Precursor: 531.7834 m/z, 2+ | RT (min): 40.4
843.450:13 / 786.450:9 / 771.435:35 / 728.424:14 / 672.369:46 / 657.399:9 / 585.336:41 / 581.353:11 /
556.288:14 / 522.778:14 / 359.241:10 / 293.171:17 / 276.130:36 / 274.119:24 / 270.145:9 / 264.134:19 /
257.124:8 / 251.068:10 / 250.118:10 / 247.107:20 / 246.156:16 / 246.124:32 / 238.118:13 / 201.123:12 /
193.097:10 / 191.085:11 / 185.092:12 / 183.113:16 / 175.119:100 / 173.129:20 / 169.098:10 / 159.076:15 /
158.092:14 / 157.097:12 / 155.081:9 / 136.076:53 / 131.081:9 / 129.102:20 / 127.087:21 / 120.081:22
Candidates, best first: {"QYVSPELAR": "99%"}
Explained intensity: 52% | From protein: DNA-directed RNA polymerase subunit (PTSG_00190, F2TVS2) | Protein's organism: Salpingoeca rosetta | Neutral mass: 1061.552 Da
What each peak is: {"136.076": "imm(Y)", "157.097": "int. SP-CO", "158.092": "y1-NH3", "175.119": "y1", "185.092": "int. SP", "246.156": "y2", "264.134": "a2", "274.119": "b2-H2O", "293.171": "y5++", "359.241": "y3", "522.778": "p-H2O++", "585.336": "y5", "672.369": "y6", "771.435": "y7"}

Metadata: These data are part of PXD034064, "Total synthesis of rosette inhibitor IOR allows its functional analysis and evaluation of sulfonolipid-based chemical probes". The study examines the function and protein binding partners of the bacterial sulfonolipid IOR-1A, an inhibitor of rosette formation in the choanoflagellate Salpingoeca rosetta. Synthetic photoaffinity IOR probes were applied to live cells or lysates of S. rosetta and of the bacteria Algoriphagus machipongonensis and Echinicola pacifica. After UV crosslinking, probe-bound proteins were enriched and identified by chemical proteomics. Protease used: trypsin.